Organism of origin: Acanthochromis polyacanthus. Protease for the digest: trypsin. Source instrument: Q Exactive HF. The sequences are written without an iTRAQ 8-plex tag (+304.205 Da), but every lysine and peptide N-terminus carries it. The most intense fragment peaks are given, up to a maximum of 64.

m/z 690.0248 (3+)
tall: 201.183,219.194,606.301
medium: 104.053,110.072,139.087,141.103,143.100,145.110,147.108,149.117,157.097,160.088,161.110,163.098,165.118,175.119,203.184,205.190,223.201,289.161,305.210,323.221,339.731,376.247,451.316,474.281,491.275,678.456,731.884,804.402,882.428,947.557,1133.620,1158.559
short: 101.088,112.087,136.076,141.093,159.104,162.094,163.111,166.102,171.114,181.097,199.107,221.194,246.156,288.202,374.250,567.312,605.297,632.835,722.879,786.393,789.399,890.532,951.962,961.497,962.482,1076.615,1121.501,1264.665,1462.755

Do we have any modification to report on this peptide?
None to report.

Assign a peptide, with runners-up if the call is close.
ADDPTMGEGPDKAR
Certainty: 99%
Lower-ranked matches: n/a

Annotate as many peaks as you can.
175.119 y1; 246.156 y2; 678.456 y3; 339.731 y3++; 890.532 y5; 947.557 y6; 474.281 y6++; 1133.620 y8; 567.312 y8++; 1264.665 y9; 632.835 y9++; 1462.755 y11; 731.884 y11++; 789.399 y12++; 376.247 b1; 491.275 b2; 606.301 b3; 804.402 b5; 1121.501 b8; 722.879 y11-H2O++; 786.393 b5-H2O; 104.053 imm(M); 112.087 imm(R-NH3); 305.210 cleaved tag

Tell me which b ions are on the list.
b1, b2, b3, b5 and b8.

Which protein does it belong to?
Syntaxin-binding protein 1 (A0A3Q1FD72), residues 214 to 227; it is shared, with other genes numbering 1.